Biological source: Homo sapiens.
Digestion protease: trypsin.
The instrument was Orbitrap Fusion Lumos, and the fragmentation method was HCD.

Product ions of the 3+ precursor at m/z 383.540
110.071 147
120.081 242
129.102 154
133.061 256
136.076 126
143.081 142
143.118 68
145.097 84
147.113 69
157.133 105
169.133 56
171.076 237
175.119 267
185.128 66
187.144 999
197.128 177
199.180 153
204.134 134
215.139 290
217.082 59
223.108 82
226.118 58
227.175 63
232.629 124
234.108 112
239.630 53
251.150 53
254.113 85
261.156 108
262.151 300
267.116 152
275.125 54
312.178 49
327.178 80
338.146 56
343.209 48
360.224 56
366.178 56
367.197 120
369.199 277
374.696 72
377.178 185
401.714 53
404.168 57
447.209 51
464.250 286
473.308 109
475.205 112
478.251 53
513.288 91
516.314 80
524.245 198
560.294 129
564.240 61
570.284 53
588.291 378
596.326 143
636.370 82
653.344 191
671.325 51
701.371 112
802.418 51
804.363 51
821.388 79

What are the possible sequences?
TLLAEHHITN, 99%

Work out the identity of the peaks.
H immonium (110.071); y1 (133.061); a2 (187.144); b2-H2O (197.128); b2 (215.139); y2-NH3 (217.082); y2 (234.108); int(AEH) (338.146); b7²⁺ (401.714); int(EHH) (404.168); int(AEHH) (475.205); b7 (802.418); y7-NH3 (804.363); y7 (821.388)

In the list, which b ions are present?
b2 and b7.

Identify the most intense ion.
The signal at m/z 187.144 is annotated a2: the first 2 residues (TL), charge 1+, minus CO.

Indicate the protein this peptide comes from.
Inhibin beta E chain (INHBE, P58166), residues 156 to 165.

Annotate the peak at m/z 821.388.
Ion: y7. m/z: 821.388. Corresponds to the last 7 residues (AEHHITN), charge 1+.